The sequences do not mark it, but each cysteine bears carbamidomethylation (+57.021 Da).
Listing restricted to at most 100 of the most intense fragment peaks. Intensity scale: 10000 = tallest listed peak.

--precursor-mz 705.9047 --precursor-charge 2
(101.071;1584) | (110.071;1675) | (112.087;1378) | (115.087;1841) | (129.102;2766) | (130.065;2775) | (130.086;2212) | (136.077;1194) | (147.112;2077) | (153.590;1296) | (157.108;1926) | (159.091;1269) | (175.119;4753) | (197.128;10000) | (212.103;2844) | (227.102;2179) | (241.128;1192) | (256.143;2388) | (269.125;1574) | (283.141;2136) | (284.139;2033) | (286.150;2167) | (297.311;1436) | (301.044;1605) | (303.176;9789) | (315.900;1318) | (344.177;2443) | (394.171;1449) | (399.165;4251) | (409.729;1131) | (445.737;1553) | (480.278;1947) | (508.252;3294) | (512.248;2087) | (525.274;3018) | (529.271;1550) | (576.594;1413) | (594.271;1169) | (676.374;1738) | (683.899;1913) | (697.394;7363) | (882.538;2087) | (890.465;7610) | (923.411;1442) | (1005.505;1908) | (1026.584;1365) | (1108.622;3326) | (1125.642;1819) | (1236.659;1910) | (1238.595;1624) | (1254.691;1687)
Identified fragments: 101.071 [imm Q], 112.087 [imm R-NH3], 157.108 [y1-H2O], 175.119 [y1], 269.125 [b2-NH3], 286.150 [b2], 303.176 [y2], 512.248 [y4-NH3], 529.271 [y4], 697.394 [p-NH3^2], 882.538 [b8], 1026.584 [y9], 1108.622 [b10], 1125.642 [y10], 1254.691 [y11]
Sequence: REVLGLLTPEQR
Est. probability: 0.99
Calculated monoisotopic mass: 1409.7991 Da | Precursor error: -3.0 ppm | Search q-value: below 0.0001 | Species: Nitrospira moscoviensis | Residues whose order the peaks leave open: L4-T8, P9-E10

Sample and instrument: In terms of species, the sample is from Nitrospira moscoviensis. Conditions of this sample: run type: fraction series; strain: M-1; genome: NZ_CP011801.1; material: cells; medium: NOB mineral salts medium with nitrite; setting: membrane bioreactor, steady state; extract: soluble protein fraction, high pH reversed-phase fractionated; fraction: high pH fraction 8. The digestion used trypsin. Instrument | Q Exactive.